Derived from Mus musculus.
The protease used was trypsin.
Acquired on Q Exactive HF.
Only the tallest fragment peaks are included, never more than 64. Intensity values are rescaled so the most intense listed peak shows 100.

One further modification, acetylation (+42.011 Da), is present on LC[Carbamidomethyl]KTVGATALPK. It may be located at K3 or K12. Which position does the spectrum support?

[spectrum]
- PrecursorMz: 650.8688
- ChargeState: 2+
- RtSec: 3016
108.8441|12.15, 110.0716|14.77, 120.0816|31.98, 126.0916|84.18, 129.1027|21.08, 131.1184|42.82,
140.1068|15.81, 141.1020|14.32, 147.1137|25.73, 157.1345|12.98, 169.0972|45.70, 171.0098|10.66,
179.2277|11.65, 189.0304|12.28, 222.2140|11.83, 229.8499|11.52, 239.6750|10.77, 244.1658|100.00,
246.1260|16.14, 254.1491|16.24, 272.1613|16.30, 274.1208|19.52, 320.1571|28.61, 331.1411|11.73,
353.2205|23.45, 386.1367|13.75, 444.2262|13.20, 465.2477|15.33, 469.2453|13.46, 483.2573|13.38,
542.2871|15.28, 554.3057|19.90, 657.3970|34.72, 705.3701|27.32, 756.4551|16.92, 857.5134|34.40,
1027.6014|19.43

Evidence: y2 at 244.1658, y7 at 657.3970 and y9 at 857.5134. Fits K3. Does not fit K12. The site is K3: LC[Carbamidomethyl]K[Acetyl]TVGATALPK.

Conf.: confident, 99%
Explained peaks:
ion	m/z
y2	244.17
immonium K(ac)-NH3	126.09
y7	657.40
y9	857.51
y1	147.11
y1-H2O	129.10
b2	274.12
y10	1027.60
y8	756.46
a2	246.13
b3	444.23